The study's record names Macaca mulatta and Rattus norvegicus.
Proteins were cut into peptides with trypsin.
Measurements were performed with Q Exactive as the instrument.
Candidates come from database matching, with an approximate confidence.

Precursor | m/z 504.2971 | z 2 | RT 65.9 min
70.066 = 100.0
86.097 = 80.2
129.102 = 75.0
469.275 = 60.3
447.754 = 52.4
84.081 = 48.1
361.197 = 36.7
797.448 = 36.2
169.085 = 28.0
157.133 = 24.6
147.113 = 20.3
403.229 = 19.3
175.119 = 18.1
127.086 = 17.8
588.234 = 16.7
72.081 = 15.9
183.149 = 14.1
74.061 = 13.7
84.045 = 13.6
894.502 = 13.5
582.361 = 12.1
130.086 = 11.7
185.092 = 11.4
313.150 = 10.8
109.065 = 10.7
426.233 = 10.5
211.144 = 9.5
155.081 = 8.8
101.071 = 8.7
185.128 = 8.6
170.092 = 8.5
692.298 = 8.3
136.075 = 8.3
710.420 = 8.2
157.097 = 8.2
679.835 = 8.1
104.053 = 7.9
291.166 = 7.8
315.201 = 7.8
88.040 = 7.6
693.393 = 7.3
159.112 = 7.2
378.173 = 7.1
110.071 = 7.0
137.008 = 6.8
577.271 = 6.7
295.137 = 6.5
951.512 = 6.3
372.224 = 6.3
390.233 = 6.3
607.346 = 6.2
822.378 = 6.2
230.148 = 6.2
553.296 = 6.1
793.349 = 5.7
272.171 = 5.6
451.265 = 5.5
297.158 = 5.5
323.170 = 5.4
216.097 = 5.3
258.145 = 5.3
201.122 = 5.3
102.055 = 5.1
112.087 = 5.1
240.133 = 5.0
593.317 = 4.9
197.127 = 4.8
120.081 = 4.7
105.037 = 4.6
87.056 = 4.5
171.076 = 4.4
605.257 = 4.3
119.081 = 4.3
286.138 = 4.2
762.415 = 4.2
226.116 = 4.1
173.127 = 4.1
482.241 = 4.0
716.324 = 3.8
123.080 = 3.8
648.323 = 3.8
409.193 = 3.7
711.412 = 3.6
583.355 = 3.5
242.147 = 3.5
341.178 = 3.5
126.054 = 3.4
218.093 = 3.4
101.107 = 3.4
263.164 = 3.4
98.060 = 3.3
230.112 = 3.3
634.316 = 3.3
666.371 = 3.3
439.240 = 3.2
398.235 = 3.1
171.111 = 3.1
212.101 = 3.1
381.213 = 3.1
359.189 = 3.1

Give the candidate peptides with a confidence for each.
#1 LPSQLPGPAK (99%)

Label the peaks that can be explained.
- y1, 147.113
- y3, 315.201
- y4, 372.224
- y5, 469.275
- y6, 582.361
- y7, 710.420
- y8, 797.448
- y9, 894.502
- y9++, 447.754
- b2, 211.144
- b4, 426.233
- b7, 693.393
- y1-H2O, 129.102
- y1-NH3, 130.086
- y2-NH3, 201.122
- y9-NH3++, 439.240
- a2, 183.149
- internal GPA, 226.116
- internal PSQ-H2O, 295.137
- internal PSQ, 313.150
- internal PGPA, 323.170
- P immonium, 70.066
- Q-NH3 immonium, 84.045
- K-NH3 immonium, 84.081
- L/I immonium, 86.097
- Q immonium, 101.071
- K immonium, 101.107

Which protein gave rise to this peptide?
Protein piccolo (PCLO, F7HKA9, Macaca mulatta), residues 469 to 478.